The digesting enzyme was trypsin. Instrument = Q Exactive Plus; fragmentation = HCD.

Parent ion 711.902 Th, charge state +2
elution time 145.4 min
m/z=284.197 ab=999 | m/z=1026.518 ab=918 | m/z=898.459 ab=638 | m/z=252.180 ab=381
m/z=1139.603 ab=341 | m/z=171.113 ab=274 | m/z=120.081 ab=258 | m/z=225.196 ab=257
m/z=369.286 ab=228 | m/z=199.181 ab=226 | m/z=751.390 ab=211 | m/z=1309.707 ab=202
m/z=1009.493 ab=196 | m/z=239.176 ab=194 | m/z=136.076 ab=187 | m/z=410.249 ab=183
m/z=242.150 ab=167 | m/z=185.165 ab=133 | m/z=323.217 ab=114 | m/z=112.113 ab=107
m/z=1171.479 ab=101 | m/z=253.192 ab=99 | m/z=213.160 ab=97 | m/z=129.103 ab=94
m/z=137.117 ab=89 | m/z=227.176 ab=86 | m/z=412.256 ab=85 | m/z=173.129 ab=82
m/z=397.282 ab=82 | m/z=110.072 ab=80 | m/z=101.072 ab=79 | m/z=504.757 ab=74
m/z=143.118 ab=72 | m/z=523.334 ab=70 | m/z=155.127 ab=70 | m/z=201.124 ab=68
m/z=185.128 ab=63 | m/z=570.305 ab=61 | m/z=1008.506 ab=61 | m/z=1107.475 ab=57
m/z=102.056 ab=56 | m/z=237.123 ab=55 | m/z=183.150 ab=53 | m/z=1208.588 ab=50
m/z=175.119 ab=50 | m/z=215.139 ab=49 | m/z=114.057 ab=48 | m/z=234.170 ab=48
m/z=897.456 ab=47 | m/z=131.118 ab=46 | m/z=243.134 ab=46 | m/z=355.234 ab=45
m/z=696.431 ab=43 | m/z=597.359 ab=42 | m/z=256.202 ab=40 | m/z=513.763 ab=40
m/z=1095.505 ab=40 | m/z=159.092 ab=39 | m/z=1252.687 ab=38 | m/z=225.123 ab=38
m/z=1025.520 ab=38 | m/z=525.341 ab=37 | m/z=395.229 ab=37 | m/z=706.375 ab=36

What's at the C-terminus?
K (lysine).

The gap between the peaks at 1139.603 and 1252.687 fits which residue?
They sit 113.084 apart, and that matches leucine or isoleucine (L/I) (residue mass 113.084).

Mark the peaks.
155.13: y1 +K[Label:13C(6)15N(2)], 252.18: y2 +P, 323.22: y3 +A, 410.25: y4 +S, 523.33: y5 +I, 751.39: y6 +C[Nethylmaleimide], 898.46: y7 +F, 1026.52: y8 +Q, 513.76: y8²⁺, 1139.60: y9 +I, 570.31: y9²⁺, 1252.69: y10 +L, 1309.71: y11 +G, 171.11: b2 +IG, 284.20: b3 +L, 397.28: b4 +I, 525.34: b5 +Q, 137.12: y1-H2O, 234.17: y2-H2O, 1008.51: y8-H2O, 1009.49: y8-NH3, 504.76: y8-H2O²⁺, 143.12: a2, 256.20: a3, 369.29: a4, 173.13: int IS-CO, 199.18: int LI-CO, 201.12: int IS, 227.18: int LI, 242.15: int IQ, 355.23: int LIQ, 412.26: int GLIQ, 101.07: Imm-Q, 120.08: Imm-F

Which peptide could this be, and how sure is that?
IGLIQFC[Nethylmaleimide]ISAPK[Label:13C(6)15N(2)] - 99%

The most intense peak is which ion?
The peak at m/z 284.197 is assigned to b3, which represents the first 3 residues (IGL), charge 1+.

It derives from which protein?
T-complex protein 1 subunit delta (CCT4, Q9VK69), residues 240 to 251.

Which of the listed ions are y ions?
y1, y2, y3, y4, y5, y6, y7, y8, y9, y10 and y11.